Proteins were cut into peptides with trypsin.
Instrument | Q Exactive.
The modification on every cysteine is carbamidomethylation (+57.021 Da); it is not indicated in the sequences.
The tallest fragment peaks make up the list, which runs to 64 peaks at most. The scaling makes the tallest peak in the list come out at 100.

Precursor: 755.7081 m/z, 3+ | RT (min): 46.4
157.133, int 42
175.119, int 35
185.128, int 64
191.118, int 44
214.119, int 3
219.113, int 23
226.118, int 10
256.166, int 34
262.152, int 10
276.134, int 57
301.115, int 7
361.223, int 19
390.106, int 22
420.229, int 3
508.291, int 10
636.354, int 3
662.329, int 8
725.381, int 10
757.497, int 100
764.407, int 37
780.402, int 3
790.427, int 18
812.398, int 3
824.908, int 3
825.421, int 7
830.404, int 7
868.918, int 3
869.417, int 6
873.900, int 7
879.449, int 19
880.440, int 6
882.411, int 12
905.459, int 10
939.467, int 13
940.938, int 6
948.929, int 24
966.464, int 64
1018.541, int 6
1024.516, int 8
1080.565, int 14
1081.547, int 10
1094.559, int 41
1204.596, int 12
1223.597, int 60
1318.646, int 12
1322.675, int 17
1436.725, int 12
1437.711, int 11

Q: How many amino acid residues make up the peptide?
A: It contains 20 residues.

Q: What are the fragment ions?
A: y1 175.119 | y2 262.152 | y3 361.223 | y4 508.291 | y5 636.354 | y6 764.407 | y7 879.449 | y8 966.464 | y9 1094.559 | y10 1223.597 | y11 1322.675 | y12 1436.725 | y15 2+ 868.918 | y16 2+ 948.929 | b2 185.128 | b3 256.166 | a2 157.133 | internal NV 214.119 | internal QF 276.134 | internal NDA 301.115 | internal CND 390.106 | y15 2+ isotope 869.417

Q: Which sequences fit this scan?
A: IAAICNDANVEKSDQQFVSR
How sure: 90%
Alternative assignments: none

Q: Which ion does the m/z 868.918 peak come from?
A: m/z: 868.918 | Ion: y15 2+ | Description: the last 15 residues (NDANVEKSDQQFVSR), charge 2+

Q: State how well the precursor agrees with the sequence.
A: The deviation from the calculated m/z of 755.7025 is +7.5 ppm.

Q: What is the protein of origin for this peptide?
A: Calcium-transporting ATPase 4, endoplasmic reticulum-type (ECA4, Q9XES1), residues 443 to 462 (not unique: other genes encoding it, 3).